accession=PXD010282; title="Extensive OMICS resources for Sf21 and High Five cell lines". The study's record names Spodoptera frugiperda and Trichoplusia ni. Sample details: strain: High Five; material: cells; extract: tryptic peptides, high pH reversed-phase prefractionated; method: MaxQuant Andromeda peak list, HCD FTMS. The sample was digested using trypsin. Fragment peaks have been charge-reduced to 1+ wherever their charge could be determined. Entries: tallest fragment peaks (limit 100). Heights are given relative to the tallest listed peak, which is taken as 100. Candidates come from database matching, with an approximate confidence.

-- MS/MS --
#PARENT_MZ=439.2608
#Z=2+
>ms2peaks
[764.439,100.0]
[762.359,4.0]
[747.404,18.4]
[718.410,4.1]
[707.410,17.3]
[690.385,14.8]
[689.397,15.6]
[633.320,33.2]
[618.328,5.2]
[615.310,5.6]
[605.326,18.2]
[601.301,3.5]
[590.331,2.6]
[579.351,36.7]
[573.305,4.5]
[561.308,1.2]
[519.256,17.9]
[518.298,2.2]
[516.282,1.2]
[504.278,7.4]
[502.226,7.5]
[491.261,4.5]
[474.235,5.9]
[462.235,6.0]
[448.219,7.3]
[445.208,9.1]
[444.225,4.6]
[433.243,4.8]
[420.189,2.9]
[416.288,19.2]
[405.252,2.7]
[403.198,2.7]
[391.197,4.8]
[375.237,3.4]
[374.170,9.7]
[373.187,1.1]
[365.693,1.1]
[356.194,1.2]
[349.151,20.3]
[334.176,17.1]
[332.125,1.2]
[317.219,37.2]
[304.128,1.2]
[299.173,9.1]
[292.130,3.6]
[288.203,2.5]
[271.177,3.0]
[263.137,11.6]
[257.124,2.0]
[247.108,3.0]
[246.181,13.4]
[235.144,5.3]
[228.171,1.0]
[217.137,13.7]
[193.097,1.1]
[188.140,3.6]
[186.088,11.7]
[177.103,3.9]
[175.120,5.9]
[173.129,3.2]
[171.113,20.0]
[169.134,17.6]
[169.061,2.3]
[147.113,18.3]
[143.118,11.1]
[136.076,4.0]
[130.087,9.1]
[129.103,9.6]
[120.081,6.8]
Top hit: LGQYVAVK
Assignment confidence: 99%
Mass error: +0.2 ppm
Bond coverage: 7 of 7
Source protein: rRNA biogenesis protein RRP5 (LOC113504910, A0A7E5WR43)
Observed mass: 876.507 Da
Order taken from the database: none
Fragment annotation: [(147.11, "y1 +K"), (246.18, "y2 +V"), (317.22, "y3 +A"), (416.29, "y4 +V"), (579.35, "y5 +Y"), (707.41, "y6 +Q"), (764.44, "y7 +G"), (171.11, "b2 +LG"), (299.17, "b3 +Q"), (462.24, "b4 +Y"), (561.31, "b5 +V"), (129.10, "y1-H2O"), (130.09, "y1-NH3"), (228.17, "y2-H2O"), (690.39, "y6-NH3"), (747.40, "y7-NH3"), (444.23, "b4-H2O"), (445.21, "b4-NH3"), (615.31, "b6-NH3"), (143.12, "a2"), (271.18, "a3"), (186.09, "internal-GQ"), (235.14, "internal-YV-CO"), (263.14, "internal-YV"), (292.13, "internal-QY"), (334.18, "internal-YVA"), (349.15, "internal-GQY"), (391.20, "internal-QYV"), (433.24, "internal-YVAV"), (448.22, "internal-GQYV"), (136.08, "imm. Y")]